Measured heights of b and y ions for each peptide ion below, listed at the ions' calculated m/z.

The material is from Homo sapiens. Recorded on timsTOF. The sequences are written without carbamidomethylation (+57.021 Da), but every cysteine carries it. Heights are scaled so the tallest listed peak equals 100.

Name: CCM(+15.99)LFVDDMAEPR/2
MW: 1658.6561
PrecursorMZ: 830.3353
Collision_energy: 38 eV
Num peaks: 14
272.172 100 y2
401.214 33 y3
468.104 40 b3
472.251 53 y4
581.188 77 b4
603.292 27 y5
718.319 36 y6
728.256 86 b5
833.346 63 y7
932.414 80 y8
942.352 62 b7
1057.379 25 b8
1079.483 23 y9
1339.602 21 y11

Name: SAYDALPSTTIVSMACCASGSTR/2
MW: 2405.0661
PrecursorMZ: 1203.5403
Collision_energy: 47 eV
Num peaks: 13
507.252 81 y5
508.204 66 b5
621.288 100 b6
738.320 75 y7
805.373 65 b8
898.351 86 y8
969.388 80 y9
1007.468 86 b10
1100.428 75 y10
1187.460 44 y11
1219.620 29 b12
1399.613 56 y13
1437.693 68 b14

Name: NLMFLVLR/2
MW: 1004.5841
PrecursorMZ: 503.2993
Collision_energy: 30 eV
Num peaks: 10
228.134 5 b2
288.203 2 y2
359.175 16 b3
387.271 23 y3
500.355 43 y4
506.243 5 b4
619.327 5 b5
647.424 71 y5
778.464 100 y6
891.548 8 y7

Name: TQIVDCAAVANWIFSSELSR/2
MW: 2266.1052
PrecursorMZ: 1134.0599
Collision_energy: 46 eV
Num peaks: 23
230.114 32 b2
262.151 34 y2
343.198 69 b3
375.235 27 y3
442.266 100 b4
557.293 34 b5
591.310 35 y5
678.342 63 y6
788.361 25 b7
825.410 39 y7
859.398 16 b8
938.494 34 y8
958.466 40 b9
1029.503 24 b10
1124.573 72 y9
1143.546 11 b11
1238.616 21 y10
1309.654 30 y11
1329.626 27 b12
1408.722 30 y12
1442.710 20 b13
1479.759 30 y13
1550.796 26 y14

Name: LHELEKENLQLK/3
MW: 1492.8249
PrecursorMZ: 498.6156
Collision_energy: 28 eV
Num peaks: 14
380.193 25 b3
436.764 71 y7^2+
493.277 60 b4
497.254 51 b8^2+
501.285 33 y8^2+
501.340 100 y4
557.827 79 y9^2+
615.382 30 y5
622.320 74 b5
622.348 52 y10^2+
674.367 70 b11^2+
744.425 32 y6
872.520 55 y7
1001.563 53 y8

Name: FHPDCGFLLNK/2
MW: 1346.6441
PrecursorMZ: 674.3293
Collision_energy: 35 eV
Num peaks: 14
261.156 58 y2
285.135 38 b2
374.240 71 y3
382.187 21 b3
487.324 41 y4
497.214 84 b4
691.414 31 y6
714.266 39 b6
851.444 39 y7
861.335 23 b7
966.471 26 y8
974.419 28 b8
1063.524 100 y9
1087.503 61 b9

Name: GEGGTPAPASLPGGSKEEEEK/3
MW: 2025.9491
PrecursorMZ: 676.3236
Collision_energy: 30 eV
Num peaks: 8
301.114 80 b4
402.162 24 b5
545.257 100 y10^2+
729.360 67 y14^2+
813.404 62 y16^2+
920.950 68 y19^2+
1089.506 26 y10
1092.532 24 b13

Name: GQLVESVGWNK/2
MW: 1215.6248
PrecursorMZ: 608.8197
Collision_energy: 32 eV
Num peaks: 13
261.156 34 y2
299.171 77 b3
447.235 37 y3
504.257 89 y4
527.282 21 b5
603.325 26 y5
614.314 25 b6
690.357 100 y6
713.383 35 b7
819.400 14 y7
918.468 75 y8
1031.552 51 y9
1070.526 27 b10

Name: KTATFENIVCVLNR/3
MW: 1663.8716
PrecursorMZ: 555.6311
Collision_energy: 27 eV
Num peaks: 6
402.246 65 y3
661.345 100 y5
678.346 76 b6
760.413 35 y6
792.389 62 b7
905.473 74 b8

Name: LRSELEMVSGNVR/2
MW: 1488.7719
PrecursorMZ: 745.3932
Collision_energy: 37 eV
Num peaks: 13
486.267 52 b4
532.284 56 y5
631.352 85 y6
728.394 58 b6
762.393 83 y7
859.434 49 b7
891.435 91 y8
958.503 59 b8
1004.519 48 y9
1045.535 52 b9
1133.562 64 y10
1220.594 100 y11
1376.695 21 y12

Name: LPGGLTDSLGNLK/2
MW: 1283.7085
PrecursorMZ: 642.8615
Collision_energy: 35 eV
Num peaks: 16
325.187 78 b4
431.261 54 y4
438.271 50 b5
544.345 71 y5
631.377 100 y6
654.346 27 b7
741.378 77 b8
746.404 54 y7
847.452 39 y8
854.462 39 b9
960.536 38 y9
1017.557 67 y10
1025.526 33 b11
1074.579 54 y11
1138.610 31 b12
1171.632 83 y12